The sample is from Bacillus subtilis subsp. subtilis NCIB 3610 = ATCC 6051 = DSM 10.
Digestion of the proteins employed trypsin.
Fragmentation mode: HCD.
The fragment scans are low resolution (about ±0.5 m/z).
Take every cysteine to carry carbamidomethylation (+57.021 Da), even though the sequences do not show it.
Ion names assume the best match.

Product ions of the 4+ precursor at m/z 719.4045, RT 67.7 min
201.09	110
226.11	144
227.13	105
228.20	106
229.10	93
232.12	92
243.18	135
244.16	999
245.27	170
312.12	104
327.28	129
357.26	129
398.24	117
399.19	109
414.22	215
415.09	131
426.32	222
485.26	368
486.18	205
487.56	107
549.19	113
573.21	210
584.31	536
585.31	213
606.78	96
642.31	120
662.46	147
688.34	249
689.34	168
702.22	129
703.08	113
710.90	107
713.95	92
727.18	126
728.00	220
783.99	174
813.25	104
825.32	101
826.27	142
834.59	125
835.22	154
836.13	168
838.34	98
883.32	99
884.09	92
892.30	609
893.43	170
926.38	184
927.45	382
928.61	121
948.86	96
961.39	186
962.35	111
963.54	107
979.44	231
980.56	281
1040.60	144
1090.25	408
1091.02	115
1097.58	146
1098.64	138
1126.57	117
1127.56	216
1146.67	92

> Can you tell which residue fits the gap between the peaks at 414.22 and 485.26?
Subtraction gives 71.04, which matches the residue mass of alanine (A) (71.04).

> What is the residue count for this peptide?
Residue count: 27.

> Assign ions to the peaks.
y2 244.16, y17^2+ or b8 892.30, y6 584.31, y9 927.45, y5 485.26, b6 688.34, b9 979.44, b4 426.32, y4 414.22, y6 13C 585.31, y15^2+ 783.99, y11 1097.58, y2-18 226.11, y10 1040.60, y5^2+ 243.18, b3 327.28, y3 357.26, y16^2+ 834.59, y9 13C 928.61, b2 228.20

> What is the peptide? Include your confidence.
KVVVFDFGSLDTLDKLGLDDIVAGLPK 0.99

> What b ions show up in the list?
b2, b3, b4, b6 and b9.

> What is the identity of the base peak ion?
Peak at m/z 244.16, assigned y2: the last 2 residues (PK), charge 1+.